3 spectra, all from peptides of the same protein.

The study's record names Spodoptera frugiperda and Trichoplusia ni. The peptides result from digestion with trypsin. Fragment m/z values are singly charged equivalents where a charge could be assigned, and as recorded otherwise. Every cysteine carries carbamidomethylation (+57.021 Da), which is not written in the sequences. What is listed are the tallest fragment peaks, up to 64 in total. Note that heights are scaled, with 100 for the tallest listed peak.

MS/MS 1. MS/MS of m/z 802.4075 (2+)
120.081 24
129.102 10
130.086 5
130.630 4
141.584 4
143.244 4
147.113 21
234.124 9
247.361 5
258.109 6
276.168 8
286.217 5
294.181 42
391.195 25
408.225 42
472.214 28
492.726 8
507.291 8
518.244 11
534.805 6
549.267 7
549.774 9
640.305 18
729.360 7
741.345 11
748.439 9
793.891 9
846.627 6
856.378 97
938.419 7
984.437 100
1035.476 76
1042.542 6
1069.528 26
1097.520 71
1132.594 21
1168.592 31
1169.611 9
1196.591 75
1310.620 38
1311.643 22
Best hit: (+42.01)-ASRDPATDQLVNFK (confident, 99%)
Explained peaks: 120.081: Imm-F, 129.102: y1-H2O, 130.086: y1-NH3, 147.113: y1, 276.168: y2-H2O, 294.181: y2, 391.195: y3-NH3, 408.225: y3, 472.214: b4, 492.726: b9^2, 507.291: y4, 549.267: b10^2, 640.305: b6, 729.360: b13^2, 741.345: b7, 748.439: y6, 793.891: precursor-NH3^2, 856.378: b8, 984.437: b9, 1069.528: a10, 1097.520: b10, 1132.594: y10, 1168.592: a11, 1196.591: b11, 1310.620: b12

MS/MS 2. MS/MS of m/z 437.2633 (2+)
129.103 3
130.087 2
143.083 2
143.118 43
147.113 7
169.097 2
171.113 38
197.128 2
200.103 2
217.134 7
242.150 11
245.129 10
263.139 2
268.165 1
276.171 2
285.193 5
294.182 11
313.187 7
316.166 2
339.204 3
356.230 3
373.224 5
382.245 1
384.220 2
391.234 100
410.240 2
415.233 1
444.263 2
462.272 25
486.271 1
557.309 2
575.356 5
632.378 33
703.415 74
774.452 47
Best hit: VAAGLAPFK (confident, 99%)
Explained peaks: 129.103: y1-H2O, 130.087: y1-NH3, 143.083: internal AA, 143.118: a2, 147.113: y1, 169.097: internal AP, 171.113: b2, 200.103: internal AAG, 217.134: internal PF-CO, 242.150: b3, 245.129: internal PF, 276.171: y2-H2O, 294.182: y2, 313.187: internal AAGL, 316.166: internal APF, 339.204: internal GLAP, 373.224: y3-H2O, 391.234: y3, 444.263: y4-H2O, 462.272: y4, 575.356: y5, 632.378: y6, 703.415: y7, 774.452: y8

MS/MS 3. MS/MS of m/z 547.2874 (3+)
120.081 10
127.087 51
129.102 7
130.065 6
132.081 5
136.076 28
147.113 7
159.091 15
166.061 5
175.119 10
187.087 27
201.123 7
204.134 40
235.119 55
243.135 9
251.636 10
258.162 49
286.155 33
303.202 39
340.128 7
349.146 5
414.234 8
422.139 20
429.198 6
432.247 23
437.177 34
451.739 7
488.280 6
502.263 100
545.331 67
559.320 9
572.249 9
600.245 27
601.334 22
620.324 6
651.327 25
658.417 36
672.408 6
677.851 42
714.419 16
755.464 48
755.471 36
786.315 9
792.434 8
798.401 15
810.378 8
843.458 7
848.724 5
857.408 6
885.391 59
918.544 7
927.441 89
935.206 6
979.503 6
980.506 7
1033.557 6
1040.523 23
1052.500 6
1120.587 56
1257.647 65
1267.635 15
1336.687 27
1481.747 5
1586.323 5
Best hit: VWPHSDYPLIEVGK (confident, 99%)
Explained peaks: 129.102: y1-H2O, 136.076: Imm-Y, 147.113: y1, 159.091: Imm-W, 204.134: y2, 235.119: internal PH, 243.135: internal IE, 251.636: b4-H2O^2, 258.162: a2, 286.155: b2, 303.202: y3, 340.128: internal HSD, 414.234: y4-H2O, 432.247: y4, 437.177: internal PHSD, 502.263: b4-H2O, 545.331: y5, 600.245: internal PHSDY, 620.324: y11-H2O^2, 658.417: y6, 677.851: y12^2, 755.464: y7, 885.391: b7, 1033.557: y9, 1120.587: y10, 1257.647: y11, 1336.687: y12-H2O

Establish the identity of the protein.
Catalase (LOC113495760, A0A7E5VQN8, Trichoplusia ni).

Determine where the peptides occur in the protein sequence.
ASRDPATDQLVNFK (2-15), VWPHSDYPLIEVGK (300-313), VAAGLAPFK (493-501).

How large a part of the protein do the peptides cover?
7% of the protein: 37 of 507 residues.